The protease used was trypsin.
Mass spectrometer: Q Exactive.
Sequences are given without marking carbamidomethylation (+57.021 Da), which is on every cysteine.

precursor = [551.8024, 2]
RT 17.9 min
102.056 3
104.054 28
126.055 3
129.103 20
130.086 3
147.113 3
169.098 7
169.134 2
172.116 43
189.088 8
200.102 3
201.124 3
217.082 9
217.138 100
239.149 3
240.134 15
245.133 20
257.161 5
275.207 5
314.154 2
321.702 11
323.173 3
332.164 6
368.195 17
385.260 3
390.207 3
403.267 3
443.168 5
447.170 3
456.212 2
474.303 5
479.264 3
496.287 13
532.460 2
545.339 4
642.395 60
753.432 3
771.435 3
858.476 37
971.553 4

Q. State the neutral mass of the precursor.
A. 1101.590 Da, the result of (m/z minus 1.00728) times 2.

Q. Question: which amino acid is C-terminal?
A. The residue is lysine (K).

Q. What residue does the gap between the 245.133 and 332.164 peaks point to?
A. The separation is 87.031, consistent with serine (S) at residue mass 87.032.

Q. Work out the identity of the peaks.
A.
102.06 immonium E
104.05 immonium M
129.10 y1-H2O
130.09 y1-NH3
147.11 y1
169.10 PA internal
189.09 SE-CO internal
200.10 AQ internal
201.12 LS internal
217.08 SE internal
217.14 a2
240.13 PAA internal
245.13 b2
257.16 QK internal
275.21 y2
314.15 b3-H2O
321.70 y6 2+
332.16 b3
368.20 PAAQ internal
385.26 y3-H2O
403.27 y3
474.30 y4
496.29 PAAQK internal
545.34 y5
642.40 y6
753.43 y7-H2O
771.44 y7
858.48 y8
971.55 y9

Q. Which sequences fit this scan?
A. MLSEPAAQKK (99%)

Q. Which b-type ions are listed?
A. b2 and b3.

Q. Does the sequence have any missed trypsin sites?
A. 1: after K9.

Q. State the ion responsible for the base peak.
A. The peak at m/z 217.138 comes from a2, that is, the first 2 residues (ML), charge 1+, minus CO.

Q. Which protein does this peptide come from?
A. ATP-dependent RNA helicase RhlB (Modular protein) (FUT82_12175, A0A0B7GRH9, Treponema phagedenis), residues 63 to 72.